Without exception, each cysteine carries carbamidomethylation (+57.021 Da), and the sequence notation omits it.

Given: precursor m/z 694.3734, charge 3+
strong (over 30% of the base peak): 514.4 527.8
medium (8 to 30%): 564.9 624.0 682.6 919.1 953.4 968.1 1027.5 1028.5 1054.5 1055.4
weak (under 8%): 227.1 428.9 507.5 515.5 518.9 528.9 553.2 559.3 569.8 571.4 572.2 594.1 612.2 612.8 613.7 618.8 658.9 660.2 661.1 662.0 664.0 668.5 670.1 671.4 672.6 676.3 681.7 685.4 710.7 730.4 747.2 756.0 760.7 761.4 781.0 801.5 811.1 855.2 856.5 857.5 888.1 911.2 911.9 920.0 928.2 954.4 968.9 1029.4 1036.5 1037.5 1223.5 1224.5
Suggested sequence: IISEGAN(deam)GPLTPEADEILIK
Probability correct: 60%
Fragment annotation: b2 at 227.1; y9++ at 514.4; b11++ at 527.8; y10++ at 564.9; b6 at 571.4; y6 at 730.4; y14++ at 756.0; y7 at 801.5; y18-H2O++ at 919.1; b10 at 953.4; b10 M+1 at 954.4; b19++ at 968.1; y9 at 1027.5; y9 M+1 at 1028.5; b11 at 1054.5; b11 M+1 at 1055.4

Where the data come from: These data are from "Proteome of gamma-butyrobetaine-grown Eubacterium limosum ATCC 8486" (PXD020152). Biological source: Eubacterium limosum. Sample conditions: strain: ATCC 8486; genome: CP019962.1; material: cells; treatment: gamma-butyrobetaine as growth substrate; dose: 50 mM; medium: defined anaerobic low salt medium. Protease for the digest: trypsin. Spectra from Orbitrap Fusion. Fragment tolerance: 0.5 m/z.